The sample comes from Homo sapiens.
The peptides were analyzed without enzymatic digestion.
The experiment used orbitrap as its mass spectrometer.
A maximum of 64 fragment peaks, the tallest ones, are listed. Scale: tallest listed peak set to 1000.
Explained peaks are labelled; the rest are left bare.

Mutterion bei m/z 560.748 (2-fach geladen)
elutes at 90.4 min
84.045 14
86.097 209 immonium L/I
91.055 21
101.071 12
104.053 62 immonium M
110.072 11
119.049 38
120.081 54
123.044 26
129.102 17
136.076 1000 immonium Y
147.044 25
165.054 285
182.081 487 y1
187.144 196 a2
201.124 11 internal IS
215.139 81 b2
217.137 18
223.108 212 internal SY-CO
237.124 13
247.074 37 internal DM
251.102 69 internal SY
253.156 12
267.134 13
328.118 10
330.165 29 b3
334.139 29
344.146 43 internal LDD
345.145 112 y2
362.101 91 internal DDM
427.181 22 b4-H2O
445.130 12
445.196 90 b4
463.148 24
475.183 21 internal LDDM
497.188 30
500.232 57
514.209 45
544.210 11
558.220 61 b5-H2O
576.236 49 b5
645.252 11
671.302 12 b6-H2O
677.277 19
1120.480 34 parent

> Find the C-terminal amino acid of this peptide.
Tyrosine [Y].

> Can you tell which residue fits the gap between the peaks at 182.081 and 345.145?
Delta = 163.064; match: tyrosine (Y) (residue mass 163.063).

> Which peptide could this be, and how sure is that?
TLDDMISYY
Reliability: 99%

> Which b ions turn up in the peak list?
b2, b3, b4 and b5.

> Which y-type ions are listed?
y1 and y2.